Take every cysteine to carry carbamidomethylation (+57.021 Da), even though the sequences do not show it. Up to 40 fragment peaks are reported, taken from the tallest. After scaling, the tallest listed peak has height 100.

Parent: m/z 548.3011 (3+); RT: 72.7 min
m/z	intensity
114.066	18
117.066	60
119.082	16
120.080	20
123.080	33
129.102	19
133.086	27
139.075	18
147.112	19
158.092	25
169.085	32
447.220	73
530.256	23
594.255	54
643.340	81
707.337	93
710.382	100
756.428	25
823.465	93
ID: KPAIDGQLIIM[Oxidation]GAGDK
Posterior probability: 90%
Alternative assignments: nothing close
Modified residues: oxidation on M11; Formula: C71H123N19O23S; Theoretical neutral mass: 1641.8760 Da; Error: +3.3 ppm; Bonds covered: 6 of 15; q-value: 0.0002
Peak assignments: y1-H2O+ at 129.102 | y1+ at 147.112 | y5+ at 447.220 | y6-CH4SO+ at 530.256 | y6+ at 594.255 | y7-CH4SO+ at 643.340 | y7+ at 707.337 | b7+ at 710.382 | y8-CH4SO+ at 756.428 | b8+ at 823.465

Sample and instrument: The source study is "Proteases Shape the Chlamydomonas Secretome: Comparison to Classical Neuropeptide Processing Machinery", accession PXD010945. The biological material was derived from Chlamydomonas reinhardtii. Sample conditions: material: soluble secretome of mating gametes; extract: SDS-PAGE gel slice, tryptic digest. Cleavage enzyme: trypsin. Tandem mass spectra were obtained on Orbitrap Fusion.